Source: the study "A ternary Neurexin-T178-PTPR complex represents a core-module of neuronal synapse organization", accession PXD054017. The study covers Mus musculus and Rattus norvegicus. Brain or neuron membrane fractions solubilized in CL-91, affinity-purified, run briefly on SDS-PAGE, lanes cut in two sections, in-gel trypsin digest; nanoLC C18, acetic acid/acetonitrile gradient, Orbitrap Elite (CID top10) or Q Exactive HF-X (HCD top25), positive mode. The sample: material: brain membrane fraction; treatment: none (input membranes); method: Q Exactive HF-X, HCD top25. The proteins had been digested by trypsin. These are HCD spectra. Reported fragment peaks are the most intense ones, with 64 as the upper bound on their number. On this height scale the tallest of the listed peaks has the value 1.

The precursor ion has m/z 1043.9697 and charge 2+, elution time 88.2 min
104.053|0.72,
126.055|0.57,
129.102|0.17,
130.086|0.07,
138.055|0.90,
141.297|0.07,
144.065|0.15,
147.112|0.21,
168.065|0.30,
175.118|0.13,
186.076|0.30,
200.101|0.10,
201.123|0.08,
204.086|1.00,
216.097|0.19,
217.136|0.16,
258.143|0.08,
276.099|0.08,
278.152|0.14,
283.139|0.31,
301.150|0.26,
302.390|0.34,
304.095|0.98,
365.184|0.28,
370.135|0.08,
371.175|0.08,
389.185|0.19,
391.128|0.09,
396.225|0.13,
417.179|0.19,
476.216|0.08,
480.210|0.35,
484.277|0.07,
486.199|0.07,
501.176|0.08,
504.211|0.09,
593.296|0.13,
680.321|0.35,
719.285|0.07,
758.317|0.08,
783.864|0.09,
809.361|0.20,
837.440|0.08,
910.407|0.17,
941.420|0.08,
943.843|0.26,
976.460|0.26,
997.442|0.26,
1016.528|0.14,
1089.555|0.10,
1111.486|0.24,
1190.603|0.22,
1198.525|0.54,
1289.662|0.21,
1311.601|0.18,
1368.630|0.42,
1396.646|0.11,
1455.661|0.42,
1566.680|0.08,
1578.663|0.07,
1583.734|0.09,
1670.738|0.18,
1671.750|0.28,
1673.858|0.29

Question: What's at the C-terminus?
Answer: Residue: lysine (K).

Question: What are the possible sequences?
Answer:
1. GDMISQSGLSNSTESLDSMK (high, 99%)

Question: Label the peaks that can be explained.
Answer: immonium M 104.053, y1-H2O 129.102, y1-NH3 130.086, y1 147.112, internal-IS 201.123, internal-SQ 216.097, internal-SGL 258.143, a3 276.099, y2 278.152, b3 304.095, y3 365.184, a4 389.185, b4 417.179, a5 476.216, y4 480.210, b5-H2O 486.199, b5 504.211, y5 593.296, y6 680.321, b8-H2O 758.317, y7 809.361, y8 910.407, y9 997.442, y10 1111.486, y11 1198.525, y12 1311.601, y13 1368.630, y14 1455.661, y15-NH3 1566.680, y15 1583.734, y16 1670.738, y16 M+1 1671.750

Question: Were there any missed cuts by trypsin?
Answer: Missed sites: 0.

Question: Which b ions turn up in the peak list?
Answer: b3, b4 and b5.

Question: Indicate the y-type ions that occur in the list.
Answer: y1, y2, y3, y4, y5, y6, y7, y8, y9, y10, y11, y12, y13, y14, y15 and y16.